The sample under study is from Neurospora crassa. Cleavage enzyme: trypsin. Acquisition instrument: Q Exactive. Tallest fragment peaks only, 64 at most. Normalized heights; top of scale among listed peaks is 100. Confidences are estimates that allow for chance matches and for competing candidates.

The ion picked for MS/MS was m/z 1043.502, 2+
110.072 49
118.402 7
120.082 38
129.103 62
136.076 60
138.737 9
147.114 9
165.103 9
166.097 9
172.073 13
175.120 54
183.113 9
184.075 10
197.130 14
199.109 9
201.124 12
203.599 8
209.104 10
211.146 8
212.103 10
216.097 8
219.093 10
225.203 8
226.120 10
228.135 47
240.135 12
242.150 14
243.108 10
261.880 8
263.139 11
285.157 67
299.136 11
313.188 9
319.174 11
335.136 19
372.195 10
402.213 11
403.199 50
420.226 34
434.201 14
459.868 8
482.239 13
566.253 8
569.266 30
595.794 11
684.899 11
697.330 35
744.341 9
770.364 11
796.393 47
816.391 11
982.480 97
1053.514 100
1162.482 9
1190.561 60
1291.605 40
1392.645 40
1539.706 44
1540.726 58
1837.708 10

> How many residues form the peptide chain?
Residues: 18.

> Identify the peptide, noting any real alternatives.
LNGYVFTTHAWVQSYGSR [0.90]

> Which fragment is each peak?
110.07  imm. H
120.08  imm. F
136.08  imm. Y
172.07  internal-NG
175.12  y1
209.10  internal-HA
216.10  internal-QS
228.14  b2
263.14  internal-YV
285.16  b3
319.17  y3
335.14  internal-NGY
482.24  y4
569.27  y5
595.79  y10++
697.33  y6
770.36  y13++
796.39  y7
982.48  y8
1053.51  y9
1190.56  y10
1291.61  y11
1392.65  y12
1539.71  y13

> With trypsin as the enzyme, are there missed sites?
Missed cleavages: none.

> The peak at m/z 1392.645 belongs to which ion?
m/z 1392.645 is assigned as y12, that is, the last 12 residues (TTHAWVQSYGSR), charge 1+.